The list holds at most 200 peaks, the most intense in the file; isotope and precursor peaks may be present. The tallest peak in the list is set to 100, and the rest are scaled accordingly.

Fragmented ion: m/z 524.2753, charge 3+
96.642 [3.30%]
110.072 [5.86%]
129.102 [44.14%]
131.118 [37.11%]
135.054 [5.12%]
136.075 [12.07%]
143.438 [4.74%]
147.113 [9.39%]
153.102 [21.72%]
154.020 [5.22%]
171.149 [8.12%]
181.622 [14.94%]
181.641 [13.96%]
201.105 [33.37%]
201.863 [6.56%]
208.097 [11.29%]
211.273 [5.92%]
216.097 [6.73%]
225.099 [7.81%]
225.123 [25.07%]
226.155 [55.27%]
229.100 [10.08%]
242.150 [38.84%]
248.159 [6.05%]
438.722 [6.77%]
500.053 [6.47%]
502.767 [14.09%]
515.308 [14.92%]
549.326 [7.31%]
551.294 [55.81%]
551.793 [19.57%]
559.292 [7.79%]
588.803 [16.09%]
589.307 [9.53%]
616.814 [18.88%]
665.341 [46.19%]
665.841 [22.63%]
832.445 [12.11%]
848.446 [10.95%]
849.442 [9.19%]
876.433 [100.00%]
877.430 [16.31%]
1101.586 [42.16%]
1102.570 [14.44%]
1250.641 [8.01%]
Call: IQPMPKPDDTVTTK (firm)
Calculated mass: 1569.8072 Da
Mass error: -2.0 ppm
Matched intensity: 67%
From protein: (thale cress) hypothetical protein (At1g79390, A0A178WFR4)
Residues: 111-124
Residues whose order the peaks leave open: I1-Q2, P7-D9, T10-T12
Matched peaks: 129.10 y1-H2O, 147.11 y1, 201.11 int(PM-CO), 225.12 b2-NH3, 226.16 int(PK), 229.10 int(PM), 242.15 b2, 248.16 y2, 438.72 y8++, 502.77 y9++, 549.33 y5, 551.29 y10++, 551.79 y10++ M+1, 616.81 y11++, 665.34 y12++, 665.84 y12++ M+1, 876.43 y8, 877.43 y8 M+1, 1101.59 y10

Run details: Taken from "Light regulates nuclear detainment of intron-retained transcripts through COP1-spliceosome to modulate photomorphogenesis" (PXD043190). Source species: Arabidopsis thaliana. The sample: genotype: DCS2 overexpression (YFP tag); treatment: immunoprecipitation bait DCS2 (YFP tag). Peptides were produced with trypsin as the protease. Which instrument and fragmentation? Orbitrap Fusion and HCD.